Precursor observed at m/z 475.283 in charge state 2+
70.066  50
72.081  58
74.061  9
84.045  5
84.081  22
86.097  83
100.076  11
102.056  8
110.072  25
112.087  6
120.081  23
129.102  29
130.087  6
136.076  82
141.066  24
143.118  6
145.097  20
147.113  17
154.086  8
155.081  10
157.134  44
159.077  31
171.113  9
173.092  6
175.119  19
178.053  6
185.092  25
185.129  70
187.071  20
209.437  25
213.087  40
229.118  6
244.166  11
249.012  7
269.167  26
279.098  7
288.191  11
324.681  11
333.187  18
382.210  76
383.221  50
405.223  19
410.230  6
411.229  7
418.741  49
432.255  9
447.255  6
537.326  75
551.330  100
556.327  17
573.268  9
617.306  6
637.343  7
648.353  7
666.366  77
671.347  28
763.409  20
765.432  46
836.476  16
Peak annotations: 86.097 [imm L/I]; 666.366 [y5]; 537.326 [y4]; 185.129 [b2]; 72.081 [imm V]; 383.221 [y6^2+]; 70.066 [imm P]; 418.741 [y7^2+]; 765.432 [y6]; 157.134 [a2]; 129.102 [y1-H2O]; 269.167 [y4^2+]; 110.072 [imm H]; 84.081 [imm K-NH3]; 147.113 [y1]; 836.476 [y7]; 324.681 [y5-H2O^2+]; 244.166 [y2]; 171.113 [internal-AV]; 102.056 [imm E]; 648.353 [y5-H2O]; 229.118 [internal-VE]; 410.230 [y7-NH3^2+]; 143.118 [internal-AV-CO]; 112.087 [imm R-NH3]; 130.087 [y1-NH3]; 84.045 [imm E-H2O]
Best hit: LAVEHRPK (99%)
Modifications: none | Formula: C42H72N14O11 | Cleavages seen: 6 of 7 | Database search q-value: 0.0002 | Protein match: Serine hydroxymethyltransferase (glyA, A0A9R0U773) | Protein positions: 162-169 | Observed mass: 948.551 Da | Order taken from the database: H5-R6

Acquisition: This one is from Amycolatopsis mediterranei S699. Recorded for this sample: material: cells. Proteins were proteolysed with trypsin. Acquired on Q Exactive.